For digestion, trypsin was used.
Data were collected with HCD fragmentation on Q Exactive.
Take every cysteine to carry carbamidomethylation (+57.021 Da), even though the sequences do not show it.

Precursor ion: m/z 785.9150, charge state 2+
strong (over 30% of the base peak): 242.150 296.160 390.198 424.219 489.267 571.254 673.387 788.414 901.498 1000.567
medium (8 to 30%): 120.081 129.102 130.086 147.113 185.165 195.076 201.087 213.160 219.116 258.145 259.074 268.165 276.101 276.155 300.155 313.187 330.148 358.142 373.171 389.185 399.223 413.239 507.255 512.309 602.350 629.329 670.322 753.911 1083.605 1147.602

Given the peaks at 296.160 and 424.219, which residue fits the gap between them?
gap=128.059; residue=glutamine (Q); residue mass=128.059

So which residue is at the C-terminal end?
Lysine [K].

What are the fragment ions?
147.113 = y1, 276.155 = y2, 390.198 = y3, 489.267 = y4, 602.350 = y5, 673.387 = y6, 788.414 = y7, 901.498 = y8, 1000.567 = y9, 1147.602 = y10, 296.160 = b3, 424.219 = b4, 571.254 = b5, 670.322 = b6, 129.102 = y1-H2O, 130.086 = y1-NH3, 258.145 = y2-H2O, 373.171 = y3-NH3, 1083.605 = y10-CH4SO, 629.329 = y11-H2O++, 507.255 = b5-CH4SO, 268.165 = a3, 753.911 = precursor-CH4SO++, 185.165 = int VL-CO, 213.160 = int VL, 242.150 = int IQ, 276.101 = int QM(ox), 300.155 = int LDA, 313.187 = int AIQ, 389.185 = int IQM(ox), 399.223 = int VLDA, 413.239 = int LDAL

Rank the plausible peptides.
1. (pyro)-QAIQM(ox)VLDALVNEK, probability 0.99

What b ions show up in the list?
b3, b4, b5 and b6.

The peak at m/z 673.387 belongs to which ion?
The ion at m/z 673.387 is y6, corresponding to the last 6 residues (ALVNEK), charge 1+.